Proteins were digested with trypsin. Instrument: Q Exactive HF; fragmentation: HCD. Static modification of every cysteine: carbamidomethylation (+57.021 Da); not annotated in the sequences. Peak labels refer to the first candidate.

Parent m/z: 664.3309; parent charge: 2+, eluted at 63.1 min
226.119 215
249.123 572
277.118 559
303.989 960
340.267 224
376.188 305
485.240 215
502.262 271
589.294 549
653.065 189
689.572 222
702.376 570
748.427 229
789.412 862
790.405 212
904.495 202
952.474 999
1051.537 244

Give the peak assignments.
- 502.262: y4
- 589.294: y5
- 702.376: y6
- 789.412: y7
- 952.474: y8
- 1051.537: y9
- 277.118: b2
- 376.188: b3
- 485.240: y4-NH3
- 249.123: a2

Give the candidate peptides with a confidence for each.
EFVYSLSPETR (0.99)

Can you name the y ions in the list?
y4, y5, y6, y7, y8 and y9.